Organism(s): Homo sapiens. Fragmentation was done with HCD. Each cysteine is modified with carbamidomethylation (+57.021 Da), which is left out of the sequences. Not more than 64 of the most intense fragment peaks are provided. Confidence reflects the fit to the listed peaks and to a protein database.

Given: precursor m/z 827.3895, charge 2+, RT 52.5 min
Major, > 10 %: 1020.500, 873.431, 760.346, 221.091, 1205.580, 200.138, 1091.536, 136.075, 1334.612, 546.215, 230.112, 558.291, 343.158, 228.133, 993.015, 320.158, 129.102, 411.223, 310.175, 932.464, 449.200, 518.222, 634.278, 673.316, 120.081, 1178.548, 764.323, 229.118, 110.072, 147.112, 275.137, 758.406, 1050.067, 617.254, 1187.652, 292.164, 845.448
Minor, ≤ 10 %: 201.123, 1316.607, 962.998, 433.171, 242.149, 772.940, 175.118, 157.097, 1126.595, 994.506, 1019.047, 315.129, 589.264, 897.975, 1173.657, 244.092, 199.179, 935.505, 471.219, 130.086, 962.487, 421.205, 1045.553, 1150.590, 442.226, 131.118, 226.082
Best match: YGVENAFLSDFTYK (99%)
PTMs: none | Elemental formula: C78H108N16O24 | Monoisotopic mass: 1652.7722 Da | Backbone bonds with an ion: 12 of 13 | Observed mass: 1652.764 Da | Order taken from the database: Y1-G2
Interpreted peaks: imm(F) 120.08 | y1-H2O 129.10 | y1-NH3 130.09 | imm(Y) 136.08 | y1 147.11 | int. GV 157.10 | int. LS 201.12 | b2 221.09 | int. EN-H2O 226.08 | int. VE 229.12 | int. EN 244.09 | a3 292.16 | y2 310.18 | int. ENA 315.13 | b3 320.16 | int. VEN 343.16 | y3 411.22 | a4 421.21 | b4 449.20 | b5-NH3 546.22 | y4 558.29 | b6-NH3 617.25 | b6 634.28 | y5 673.32 | y6 760.35 | b7-NH3 764.32 | y7 873.43 | y8 1020.50 | y9 1091.54 | y10 1205.58 | y11-H2O 1316.61 | y11 1334.61